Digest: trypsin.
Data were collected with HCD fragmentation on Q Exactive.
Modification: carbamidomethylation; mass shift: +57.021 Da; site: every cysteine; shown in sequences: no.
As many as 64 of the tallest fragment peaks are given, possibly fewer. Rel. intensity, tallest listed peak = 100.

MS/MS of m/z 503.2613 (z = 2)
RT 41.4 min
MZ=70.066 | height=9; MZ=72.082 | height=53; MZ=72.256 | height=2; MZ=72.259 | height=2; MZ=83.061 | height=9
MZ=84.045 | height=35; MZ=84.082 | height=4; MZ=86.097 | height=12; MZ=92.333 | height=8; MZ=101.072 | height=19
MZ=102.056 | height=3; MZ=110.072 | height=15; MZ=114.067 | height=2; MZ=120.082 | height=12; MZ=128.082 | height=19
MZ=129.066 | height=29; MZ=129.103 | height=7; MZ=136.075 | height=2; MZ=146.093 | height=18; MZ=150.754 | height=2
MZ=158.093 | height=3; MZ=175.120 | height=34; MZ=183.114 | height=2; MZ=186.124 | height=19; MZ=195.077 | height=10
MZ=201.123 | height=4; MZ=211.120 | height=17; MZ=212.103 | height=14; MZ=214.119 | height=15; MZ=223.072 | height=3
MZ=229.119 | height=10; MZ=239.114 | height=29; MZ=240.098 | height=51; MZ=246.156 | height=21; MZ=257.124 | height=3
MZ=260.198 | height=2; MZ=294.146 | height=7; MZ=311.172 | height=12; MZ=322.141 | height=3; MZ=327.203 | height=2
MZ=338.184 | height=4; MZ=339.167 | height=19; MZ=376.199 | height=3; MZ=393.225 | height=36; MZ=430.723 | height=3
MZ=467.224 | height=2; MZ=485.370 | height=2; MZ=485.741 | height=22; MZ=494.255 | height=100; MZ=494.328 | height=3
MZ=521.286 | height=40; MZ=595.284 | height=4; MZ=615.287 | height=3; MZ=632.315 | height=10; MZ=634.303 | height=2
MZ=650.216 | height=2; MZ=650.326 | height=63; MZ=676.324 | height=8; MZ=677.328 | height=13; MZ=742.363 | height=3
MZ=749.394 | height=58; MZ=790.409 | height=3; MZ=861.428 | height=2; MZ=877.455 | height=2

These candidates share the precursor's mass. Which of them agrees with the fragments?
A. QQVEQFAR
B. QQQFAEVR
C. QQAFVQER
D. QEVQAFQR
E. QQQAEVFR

A, which is QQVEQFAR. Ion matches (b and y): 8 for A, 5 for B, 4 for C, 3 for D and 5 for E.

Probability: 99%
Annotation: {"175.120": "y1", "246.156": "y2", "393.225": "y3", "521.286": "y4", "650.326": "y5", "749.394": "y6", "877.455": "y7", "257.124": "b2", "158.093": "y1-NH3", "376.199": "y3-NH3", "632.315": "y5-H2O", "239.114": "b2-H2O", "240.098": "b2-NH3", "338.184": "b3-H2O", "339.167": "b3-NH3", "467.224": "b4-H2O", "595.284": "b5-H2O", "101.072": "a1", "494.255": "precursor-H2O^2", "201.123": "internal-VE-CO", "229.119": "internal-VE", "72.082": "Imm-V", "84.045": "Imm-E-H2O", "102.056": "Imm-E", "120.082": "Imm-F"}